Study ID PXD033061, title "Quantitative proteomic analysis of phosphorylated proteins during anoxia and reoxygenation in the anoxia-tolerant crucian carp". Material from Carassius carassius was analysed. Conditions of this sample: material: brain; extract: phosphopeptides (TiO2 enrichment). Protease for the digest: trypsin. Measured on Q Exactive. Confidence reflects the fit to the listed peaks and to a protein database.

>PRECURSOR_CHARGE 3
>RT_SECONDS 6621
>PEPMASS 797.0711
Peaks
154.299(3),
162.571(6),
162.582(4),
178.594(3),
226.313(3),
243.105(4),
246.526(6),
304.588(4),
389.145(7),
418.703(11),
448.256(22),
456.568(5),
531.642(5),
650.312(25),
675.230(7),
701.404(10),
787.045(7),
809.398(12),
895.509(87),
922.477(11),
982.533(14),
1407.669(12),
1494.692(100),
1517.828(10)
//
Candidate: LC[Carbamidomethyl]DVAHLLENQNSPPPIC[Carbamidomethyl]LAK
Confidence: fairly confident
Share of listed intensity explained: 73%
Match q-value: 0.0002
Annotation: b3 (389.145) | y8++ (448.256) | y6 (701.404) | b7 (809.398) | y8 (895.509) | b8 (922.477) | y9 (982.533) | b12 (1407.669) | b13 (1494.692)